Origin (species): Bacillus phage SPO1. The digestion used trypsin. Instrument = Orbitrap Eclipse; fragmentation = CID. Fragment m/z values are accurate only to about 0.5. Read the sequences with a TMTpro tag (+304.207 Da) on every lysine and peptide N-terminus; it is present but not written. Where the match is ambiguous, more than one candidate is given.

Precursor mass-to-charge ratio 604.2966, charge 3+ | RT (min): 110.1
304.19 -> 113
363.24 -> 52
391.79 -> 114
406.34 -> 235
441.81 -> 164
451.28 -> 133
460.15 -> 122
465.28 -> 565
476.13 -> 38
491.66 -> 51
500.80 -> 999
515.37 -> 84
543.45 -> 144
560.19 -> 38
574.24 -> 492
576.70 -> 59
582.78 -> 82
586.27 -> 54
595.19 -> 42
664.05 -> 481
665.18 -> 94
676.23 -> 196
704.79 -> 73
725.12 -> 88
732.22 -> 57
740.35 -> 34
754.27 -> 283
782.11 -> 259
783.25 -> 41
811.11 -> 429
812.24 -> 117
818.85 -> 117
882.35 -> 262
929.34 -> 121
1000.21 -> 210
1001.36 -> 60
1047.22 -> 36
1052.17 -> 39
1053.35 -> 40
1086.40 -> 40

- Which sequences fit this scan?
  EYQGFAFGM[Oxidation]GVER - secure, 99%

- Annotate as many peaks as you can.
  460.15: y4, 664.05: y6, 811.11: y7, 406.34: y7^2+, 882.35: y8, 441.81: y8^2+, 515.37: y9^2+, 1086.40: y10, 543.45: y10^2+, 725.12: b3, 782.11: b4, 929.34: b5, 465.28: b5^2+, 1000.21: b6, 500.80: b6^2+, 574.24: b7^2+, 676.23: b9^2+, 704.79: b10^2+, 818.85: b12^2+, 491.66: b6-H2O^2+, 304.19: y5^2+ or y2, 754.27: b11^2+ or a4, 665.18: y6 isotope, 783.25: b4 isotope, 812.24: y7 isotope, 1001.36: b6 isotope

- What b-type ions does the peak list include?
  b3, b4, b5, b6, b7, b9, b10 and b12.

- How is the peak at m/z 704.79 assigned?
  m/z 704.79 is identified as b10^2+, representing the first 10 residues (EYQGFAFGMG), charge 2+.

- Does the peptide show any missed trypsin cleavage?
  No missed cleavages.

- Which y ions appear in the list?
  y4, y6, y7, y8, y9 and y10.